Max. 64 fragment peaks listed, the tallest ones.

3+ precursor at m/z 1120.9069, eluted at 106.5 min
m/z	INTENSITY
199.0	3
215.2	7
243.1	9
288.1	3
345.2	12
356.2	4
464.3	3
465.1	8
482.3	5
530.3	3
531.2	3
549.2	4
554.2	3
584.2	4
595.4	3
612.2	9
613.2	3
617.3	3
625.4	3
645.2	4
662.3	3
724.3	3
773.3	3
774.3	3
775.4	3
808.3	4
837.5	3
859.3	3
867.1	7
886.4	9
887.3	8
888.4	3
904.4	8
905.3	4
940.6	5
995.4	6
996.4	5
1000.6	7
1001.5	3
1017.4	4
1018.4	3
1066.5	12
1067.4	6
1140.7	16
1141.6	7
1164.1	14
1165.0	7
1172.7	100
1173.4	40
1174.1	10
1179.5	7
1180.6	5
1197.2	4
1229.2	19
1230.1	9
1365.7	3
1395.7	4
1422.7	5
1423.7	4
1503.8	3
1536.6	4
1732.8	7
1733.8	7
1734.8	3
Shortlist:
#1 ELISEANFLPGYM(+15.99)FPVNGWIASALELHPTK, 98%
Bond coverage: 17 of 29
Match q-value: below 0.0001
Protein match: 2,4-diaminopentanoate dehydrogenase C-terminal domain-containing protein (HMPREF0389_01077, D6GQV1)
Residues: 200-229
Stretches of unproven order: E1-L2, S4-F8, P10-M13, P15-V16, S22-A23, P28-K30
Annotation: 243.1 is b2 | 345.2 is y3 | 356.2 is b3 | 465.1 is y4-17 | 482.3 is y4 | 554.2 is b5-18 | 595.4 is y5 | 724.3 is y6 | 837.5 is y7 | 867.1 is y16^2 | 886.4 is b8-18 | 904.4 is b8 | 905.3 is b8 13C | 940.6 is y17^2 | 995.4 is y9 | 996.4 is y9 13C | 1017.4 is b9 | 1018.4 is b9 13C | 1066.5 is y10 | 1067.4 is y10 13C | 1164.1 is y21-17^2 or y21-18^2 | 1172.7 is y21^2 | 1179.5 is y11 | 1180.6 is y11 13C | 1229.2 is y22^2 | 1365.7 is y12 | 1422.7 is y13 | 1423.7 is y13 13C | 1536.6 is y14 | 1732.8 is y16 | 1733.8 is y16 13C

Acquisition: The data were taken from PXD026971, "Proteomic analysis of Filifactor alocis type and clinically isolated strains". In terms of species, the sample is from Filifactor alocis. Conditions of this sample: material: cells; medium: fastidious anaerobe agar; time: 3 days; extract: tryptic digest (PreOmics iST). The sample was digested using trypsin. Fragment spectra were generated by HCD and measured on Orbitrap Fusion. Fragment tolerance: 0.5 m/z.